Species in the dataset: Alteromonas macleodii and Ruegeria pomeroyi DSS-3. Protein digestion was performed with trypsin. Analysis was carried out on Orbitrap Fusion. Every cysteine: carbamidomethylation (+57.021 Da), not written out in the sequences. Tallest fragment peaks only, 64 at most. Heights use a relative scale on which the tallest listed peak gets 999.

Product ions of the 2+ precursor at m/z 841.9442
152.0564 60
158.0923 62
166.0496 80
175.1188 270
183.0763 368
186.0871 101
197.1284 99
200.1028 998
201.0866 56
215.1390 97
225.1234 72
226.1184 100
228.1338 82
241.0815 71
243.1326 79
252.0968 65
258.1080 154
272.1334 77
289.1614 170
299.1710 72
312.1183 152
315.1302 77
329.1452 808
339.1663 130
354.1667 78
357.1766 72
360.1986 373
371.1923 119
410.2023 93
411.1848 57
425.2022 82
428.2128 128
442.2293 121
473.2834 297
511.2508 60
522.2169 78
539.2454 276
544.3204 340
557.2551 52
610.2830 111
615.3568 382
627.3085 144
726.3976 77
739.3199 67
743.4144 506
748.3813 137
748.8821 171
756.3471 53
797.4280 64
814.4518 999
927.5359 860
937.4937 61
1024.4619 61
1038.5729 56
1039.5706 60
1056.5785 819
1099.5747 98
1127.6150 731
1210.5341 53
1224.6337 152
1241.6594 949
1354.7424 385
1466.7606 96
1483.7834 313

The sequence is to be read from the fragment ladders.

Neutral precursor mass: 1681.874 Da, from m/z 841.9442 at charge 2+.

y ladder from the C-terminus, baseline water + proton = 19.018:
y1 175.1188: +156.1010 = R
y2 289.1614: +114.0426 = N
y3 360.1986: +71.0372 = A
y4 473.2834: +113.0848 = L/I
y5 544.3204: +71.0370 = A
y6 615.3568: +71.0364 = A
y7 743.4144: +128.0576 = Q
y8 814.4518: +71.0374 = A
y9 927.5359: +113.0841 = L/I
y10 1056.5785: +129.0426 = E
y11 1127.6150: +71.0365 = A
y12 1241.6594: +114.0444 = N
y13 1354.7424: +113.0830 = L/I
y14 1483.7834: +129.0410 = E
MH+ - last y ion: 199.10 = a gap, perhaps A + Q

From a start of one proton (1.007), the b ions read from the N-terminal end:
b2 200.1028: +199.0955 = a gap, perhaps A + Q
b3 329.1452: +129.0424 = E
b4 442.2293: +113.0841 = L/I
b6 627.3085: +185.0792 = a gap, perhaps A + N, or G + Q
b7 756.3471: +129.0386 = E

Sequence with mass gaps: (199.0955 Da)ELNAELAQAALANR. Mass does not tell L from I, so L stands for either.

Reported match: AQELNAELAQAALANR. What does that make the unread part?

199.0955 = AQ (calculated 199.096)
Whole peptide: calculated 1681.875 Da, measured 1681.874.

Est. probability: 99%
Assigned peaks: 158.0923 [y(1)-NH3+] | 175.1188 [y(1)+] | 183.0763 [b(2)-NH3+] | 186.0871 [internal-NA] | 200.1028 [b(2)+] | 201.0866 [internal-AE] | 215.1390 [internal-EL-CO] | 225.1234 [internal-EL-H2O] | 228.1338 [internal-LN] | 243.1326 [internal-EL] | 258.1080 [internal-QE] | 272.1334 [y(2)-NH3+] | 289.1614 [y(2)+] | 299.1710 [internal-LNA] | 312.1183 [b(3)-NH3+] | 315.1302 [internal-NAE] | 329.1452 [b(3)+] | 339.1663 [internal-ELN-H2O] | 357.1766 [internal-ELN] | 360.1986 [y(3)+] | 371.1923 [internal-QEL] | 425.2022 [b(4)-NH3+] | 428.2128 [internal-ELNA] | 442.2293 [b(4)+] | 473.2834 [y(4)+] | 539.2454 [b(5)-NH3+] | 544.3204 [y(5)+] | 610.2830 [b(6)-NH3+] | 615.3568 [y(6)+] | 627.3085 [b(6)+] | 739.3199 [b(7)-NH3+] | 743.4144 [y(7)+] | 756.3471 [b(7)+] | 797.4280 [y(8)-NH3+] | 814.4518 [y(8)+] | 927.5359 [y(9)+] | 1038.5729 [y(10)-H2O+] | 1039.5706 [y(10)-H2O+ 13C] | 1056.5785 [y(10)+] | 1127.6150 [y(11)+] | 1224.6337 [y(12)-NH3+] | 1241.6594 [y(12)+] | 1354.7424 [y(13)+] | 1466.7606 [y(14)-NH3+] | 1483.7834 [y(14)+]